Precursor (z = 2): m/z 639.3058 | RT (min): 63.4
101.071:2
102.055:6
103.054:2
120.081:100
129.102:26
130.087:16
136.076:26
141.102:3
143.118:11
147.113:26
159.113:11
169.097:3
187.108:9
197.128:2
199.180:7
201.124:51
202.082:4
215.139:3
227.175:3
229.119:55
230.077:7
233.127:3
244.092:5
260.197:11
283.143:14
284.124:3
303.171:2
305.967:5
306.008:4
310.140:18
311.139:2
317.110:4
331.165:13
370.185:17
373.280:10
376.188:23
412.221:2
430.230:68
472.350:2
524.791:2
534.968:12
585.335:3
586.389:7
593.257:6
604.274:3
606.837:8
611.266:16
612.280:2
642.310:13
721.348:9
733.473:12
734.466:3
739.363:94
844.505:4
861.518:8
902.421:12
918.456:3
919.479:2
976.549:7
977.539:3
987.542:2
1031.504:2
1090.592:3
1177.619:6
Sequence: DLFYPPDPGEK, very high
PTMs: none
Molecular formula: C60H84N12O19
Monoisotopic mass: 1276.5976 Da
Error: -0.4 ppm
Bond coverage: 6 of 10
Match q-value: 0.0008
Organism: Clostridioides difficile
Precursor neutral mass: 1276.597 Da
Annotated peaks: immonium F 120.081, y7 739.363, y4 430.230, b2 229.119, a2 201.124, immonium Y 136.076, y1-H2O 129.102, y1 147.113, b3 376.188, int. PPD 310.140, y7 2+ 370.185, y1-NH3 130.087, int. FY-CO 283.143, y6 642.310, y8 902.421, y7-H2O 721.348, int. PPDPGE 593.257, immonium E 102.055, int. PGE 284.124, int. FY 311.139, y4-H2O 412.221
Likely co-fragmented peptide: VSNDQFNVLIK, 2+, precursor 638.85. Ions: b2 187.108, y2 260.197, y3 373.280, y4 472.350, y5 586.389, y7 861.518, y8 976.549, y9 1090.592, y10 1177.619

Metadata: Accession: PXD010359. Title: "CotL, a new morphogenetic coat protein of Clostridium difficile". This sample is of Clostridioides difficile 630 origin. Experimental condition: strain: 630; material: spores; extract: total spore proteins, urea 8 M. Enzyme: trypsin. Instrument and fragmentation method: Q Exactive HF, HCD.